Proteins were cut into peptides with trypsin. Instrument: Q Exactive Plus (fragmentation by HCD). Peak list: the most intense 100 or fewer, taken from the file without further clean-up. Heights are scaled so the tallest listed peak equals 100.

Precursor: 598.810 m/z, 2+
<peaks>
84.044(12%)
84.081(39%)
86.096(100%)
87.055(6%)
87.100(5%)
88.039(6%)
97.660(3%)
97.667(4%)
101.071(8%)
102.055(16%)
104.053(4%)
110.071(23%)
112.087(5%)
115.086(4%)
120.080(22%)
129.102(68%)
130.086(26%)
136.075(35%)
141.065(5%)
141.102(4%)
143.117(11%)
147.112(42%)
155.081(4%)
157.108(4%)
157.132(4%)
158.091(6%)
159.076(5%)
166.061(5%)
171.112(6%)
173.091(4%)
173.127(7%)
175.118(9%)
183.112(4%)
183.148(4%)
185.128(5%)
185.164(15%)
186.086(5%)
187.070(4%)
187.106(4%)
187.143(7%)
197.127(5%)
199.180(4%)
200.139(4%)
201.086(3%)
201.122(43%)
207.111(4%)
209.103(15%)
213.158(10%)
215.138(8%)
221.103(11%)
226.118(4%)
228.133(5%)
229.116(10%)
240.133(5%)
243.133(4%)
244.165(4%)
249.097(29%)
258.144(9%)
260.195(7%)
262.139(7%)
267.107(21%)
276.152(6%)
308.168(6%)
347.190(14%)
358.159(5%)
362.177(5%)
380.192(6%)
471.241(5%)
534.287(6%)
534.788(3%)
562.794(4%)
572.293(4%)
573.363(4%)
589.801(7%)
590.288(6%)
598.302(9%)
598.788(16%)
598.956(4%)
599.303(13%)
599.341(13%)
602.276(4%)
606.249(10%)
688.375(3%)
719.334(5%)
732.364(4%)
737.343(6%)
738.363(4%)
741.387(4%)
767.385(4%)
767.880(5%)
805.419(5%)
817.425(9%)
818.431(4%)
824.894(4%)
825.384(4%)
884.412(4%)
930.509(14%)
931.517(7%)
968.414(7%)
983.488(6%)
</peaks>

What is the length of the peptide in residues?
10 amino acid residues.

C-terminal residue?
K = lysine.

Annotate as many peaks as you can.
imm(L/I) = 86.096, y1-H2O = 129.102, y1 = 147.112, imm(K-NH3) = 84.081, b2-H2O = 249.097, y1-NH3 = 130.086, imm(H) = 110.071, b2 = 267.107, a1 = 102.055, y3 = 347.190, y8 = 930.509, imm(E-H2O) = 84.044, b5-H2O = 606.249, y2-H2O = 258.144, y7 = 817.425, prec-H2O++ = 589.801, y8 M+1 = 931.517, b6 = 737.343, y2 = 276.152, imm(D) = 88.039, b3 = 380.192, y9++ = 534.287, b6-H2O = 719.334, int(LED) = 358.159, int(LEDL) = 471.241, imm(L/I) M+1 = 87.100, b3-H2O = 362.177, y5 = 573.363, y7 M+1 = 818.431, y9++ M+1 = 534.788

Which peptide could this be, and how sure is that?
{"EHLEDLIAEK": 0.99}

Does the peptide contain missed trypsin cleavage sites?
Zero.

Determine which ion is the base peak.
The m/z 86.096 peak is imm(L/I), meaning the immonium ion of leucine or isoleucine.

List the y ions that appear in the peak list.
y1, y2, y3, y5, y7, y8 and y9.